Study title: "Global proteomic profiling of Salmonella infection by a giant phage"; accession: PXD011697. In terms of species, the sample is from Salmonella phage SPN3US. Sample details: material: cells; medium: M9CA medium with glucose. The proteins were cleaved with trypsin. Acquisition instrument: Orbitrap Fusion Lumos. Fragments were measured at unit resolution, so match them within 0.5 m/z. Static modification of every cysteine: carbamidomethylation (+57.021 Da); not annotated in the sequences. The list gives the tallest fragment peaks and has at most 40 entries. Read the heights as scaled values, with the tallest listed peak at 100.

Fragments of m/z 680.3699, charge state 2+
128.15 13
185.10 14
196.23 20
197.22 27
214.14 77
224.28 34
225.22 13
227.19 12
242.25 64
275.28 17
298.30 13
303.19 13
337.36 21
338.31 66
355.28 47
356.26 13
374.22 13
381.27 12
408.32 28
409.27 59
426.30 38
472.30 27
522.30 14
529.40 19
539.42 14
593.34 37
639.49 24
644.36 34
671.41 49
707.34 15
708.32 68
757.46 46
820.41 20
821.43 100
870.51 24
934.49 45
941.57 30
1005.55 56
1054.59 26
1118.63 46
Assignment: QLLAILN[Deamidated]SM[Oxidation]SPR (0.98)
Modifications: deamidation on N7 and oxidation on M9
Molecular formula: C58H102N16O19S
Calculated monoisotopic mass: 1358.7228 Da
Share of listed intensity explained: 64%
Bond coverage: 6 of 11
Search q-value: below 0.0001
From protein: Uncharacterized protein (SPN3US_0022, G5DEB5)
Position in protein: 415-426
Species: Salmonella phage
Fragment matches:
128.15 13 none
185.10 14 none
196.23 20 none
197.22 27 none
214.14 77 a2
224.28 34 none
225.22 13 none
227.19 12 none
242.25 64 b2
275.28 17 none
298.30 13 none
303.19 13 none
337.36 21 b3-H2O
338.31 66 b3-NH3
355.28 47 b3
356.26 13 b3 13C
374.22 13 none
381.27 12 none
408.32 28 b4-H2O
409.27 59 b4-NH3
426.30 38 b4
472.30 27 none
522.30 14 b5-NH3
529.40 19 none
539.42 14 b5
593.34 37 y5
639.49 24 none
644.36 34 none
671.41 49 precursor-H2O^2
707.34 15 none
708.32 68 y6
757.46 46 none
820.41 20 none
821.43 100 y7
870.51 24 none
934.49 45 y8
941.57 30 none
1005.55 56 y9
1054.59 26 none
1118.63 46 y10